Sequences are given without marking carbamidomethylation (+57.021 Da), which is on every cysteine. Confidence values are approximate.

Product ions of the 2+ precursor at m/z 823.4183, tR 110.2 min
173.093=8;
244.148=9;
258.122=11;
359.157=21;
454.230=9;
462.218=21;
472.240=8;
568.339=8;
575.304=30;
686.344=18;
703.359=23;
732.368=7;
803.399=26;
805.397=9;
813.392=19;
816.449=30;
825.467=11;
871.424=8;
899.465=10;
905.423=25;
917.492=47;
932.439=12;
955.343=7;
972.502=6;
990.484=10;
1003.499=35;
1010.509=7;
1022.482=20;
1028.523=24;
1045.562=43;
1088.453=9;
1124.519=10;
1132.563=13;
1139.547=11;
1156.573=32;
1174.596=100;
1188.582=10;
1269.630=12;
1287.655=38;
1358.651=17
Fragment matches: 462.22 y4, 575.30 y5 +L, 703.36 y6 +Q, 816.45 y7 +L, 917.49 y8 +T, 1045.56 y9 +Q, 1174.60 y10 +E, 173.09 b2 +TA, 359.16 b4 +AD, 472.24 b5 +I, 686.34 y6-NH3, 1028.52 y9-NH3, 1156.57 y10-H2O, 454.23 b5-H2O
Interpretation: TAADIEQTLQLGEEK
How sure: 99%
Also possible: none
Formula: C69H116N18O28
Monoisotopic mass: 1644.8206 Da
Precursor mass error: +0.9 ppm
Intensity explained: 53%
Organism: Toxoplasma gondii

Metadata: The study covers Homo sapiens and Toxoplasma gondii RH. Sample conditions: strain: RH AP2XII-1 mAID / AP2XI-2 mAID; material: infected human foreskin fibroblast cells; genotype: AP2XII-1 and AP2XI-2 conditional double knockdown (auxin-inducible degron); treatment: indole-3-acetic acid (AP2 depletion); time: 48 h; medium: DMEM with 10% fetal bovine serum. Enzyme used for proteolysis: trypsin. Instrument: Q Exactive HF.